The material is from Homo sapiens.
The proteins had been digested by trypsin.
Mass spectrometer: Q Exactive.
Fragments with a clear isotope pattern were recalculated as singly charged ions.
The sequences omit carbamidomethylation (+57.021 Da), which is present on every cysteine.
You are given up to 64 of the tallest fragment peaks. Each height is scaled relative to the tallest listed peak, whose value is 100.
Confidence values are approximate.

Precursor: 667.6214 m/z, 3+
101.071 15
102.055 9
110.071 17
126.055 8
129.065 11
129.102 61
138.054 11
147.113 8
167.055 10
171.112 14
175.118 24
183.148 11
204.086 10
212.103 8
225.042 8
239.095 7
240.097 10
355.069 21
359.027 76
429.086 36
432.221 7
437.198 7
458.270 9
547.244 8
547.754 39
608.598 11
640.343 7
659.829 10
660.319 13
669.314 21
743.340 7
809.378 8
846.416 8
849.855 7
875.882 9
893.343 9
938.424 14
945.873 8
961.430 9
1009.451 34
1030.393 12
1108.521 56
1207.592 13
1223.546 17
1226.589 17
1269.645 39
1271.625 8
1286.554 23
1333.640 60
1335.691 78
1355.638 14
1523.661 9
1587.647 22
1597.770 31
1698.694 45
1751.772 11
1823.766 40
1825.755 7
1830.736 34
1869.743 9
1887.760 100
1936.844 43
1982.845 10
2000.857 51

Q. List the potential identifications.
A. IGDQWDKQHDM[Oxidation]GHMMR (0.90)

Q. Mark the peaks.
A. {"y15": 1887.760, "b9": 1108.521, "prec": 2000.857, "y13-NH3": 1698.694, "y15-CH4SO": 1823.766, "y14": 1830.736, "y1": 175.118, "y10": 1286.554, "y12": 1587.647, "b10": 1223.546, "imm(H)": 110.071, "imm(Q)": 101.071, "b2": 171.112, "y8": 1030.393, "y7": 893.343, "y12-CH4SO": 1523.661, "y15-H2O": 1869.743, "y13-NH3(2+)": 849.855, "y3": 437.198}

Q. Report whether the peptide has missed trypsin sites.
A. Cleavage was missed after K7, for a total of 1.